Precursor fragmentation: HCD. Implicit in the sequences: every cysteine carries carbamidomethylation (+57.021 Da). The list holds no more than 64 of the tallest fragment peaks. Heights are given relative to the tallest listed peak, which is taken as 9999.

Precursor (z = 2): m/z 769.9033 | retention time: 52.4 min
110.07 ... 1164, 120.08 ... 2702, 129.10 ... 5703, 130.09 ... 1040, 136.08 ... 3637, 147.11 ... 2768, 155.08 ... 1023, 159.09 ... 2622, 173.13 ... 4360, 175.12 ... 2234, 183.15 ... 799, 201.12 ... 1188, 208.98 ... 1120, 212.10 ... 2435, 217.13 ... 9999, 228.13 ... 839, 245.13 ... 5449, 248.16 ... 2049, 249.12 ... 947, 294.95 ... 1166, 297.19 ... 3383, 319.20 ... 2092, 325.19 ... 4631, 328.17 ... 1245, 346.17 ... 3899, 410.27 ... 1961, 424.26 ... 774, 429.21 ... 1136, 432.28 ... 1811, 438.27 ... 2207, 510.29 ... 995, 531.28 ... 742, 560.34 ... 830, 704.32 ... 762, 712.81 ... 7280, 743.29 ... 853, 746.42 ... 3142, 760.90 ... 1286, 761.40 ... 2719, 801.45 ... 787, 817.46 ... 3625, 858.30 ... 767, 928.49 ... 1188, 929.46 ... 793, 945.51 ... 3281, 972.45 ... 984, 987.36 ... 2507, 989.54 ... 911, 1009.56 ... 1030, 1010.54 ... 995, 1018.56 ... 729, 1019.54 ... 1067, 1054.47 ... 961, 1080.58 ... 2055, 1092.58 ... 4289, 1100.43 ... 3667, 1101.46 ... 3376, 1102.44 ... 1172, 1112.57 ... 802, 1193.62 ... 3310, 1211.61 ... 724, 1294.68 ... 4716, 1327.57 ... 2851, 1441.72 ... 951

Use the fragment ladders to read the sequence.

For the precursor at m/z 769.9033 in charge state 2+, the neutral mass is 1537.792 Da.

y ladder, starting at 19.018 for water plus a proton, read from the C-terminus:
y1 147.11: +128.09 = K
y2 248.16: +101.05 = T
y3 319.20: +71.04 = A
y4 432.28: +113.08 = L/I
y5 560.34: +128.06 = Q
y6 746.42: +186.08 = W
y7 817.46: +71.04 = A
y8 945.51: +128.05 = Q
y9 1092.58: +147.07 = F
y10 1193.62: +101.04 = T
y11 1294.68: +101.06 = T
From: last y ion; to: whole peptide (MH+); difference: 244.12 = a gap that could be F + P, or L/I + M

The b ions, taken from the N-terminus, build up from a proton (1.007):
b2 245.13: +244.12 = a gap that could be F + P, or L/I + M
b3 346.17: +101.04 = T

That gives {244.12}TTFQAWQLATK; these steps do not settle the rest. Any L could be I.

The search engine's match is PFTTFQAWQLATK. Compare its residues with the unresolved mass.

244.12 Da is PF, whose residues add up to 244.121.
The peptide's calculated mass is 1537.793 Da.

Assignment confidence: very strong, 99%
Assignments: 147.11 y1, 248.16 y2, 319.20 y3, 432.28 y4, 560.34 y5, 746.42 y6, 817.46 y7, 945.51 y8, 1092.58 y9, 1193.62 y10, 1294.68 y11, 245.13 b2, 346.17 b3, 129.10 y1-H2O, 130.09 y1-NH3, 928.49 y8-NH3, 328.17 b3-H2O, 429.21 b4-H2O, 217.13 a2, 760.90 prec-H2O++, 761.40 prec-NH3++, 249.12 int(FT), 120.08 imm F, 159.09 imm W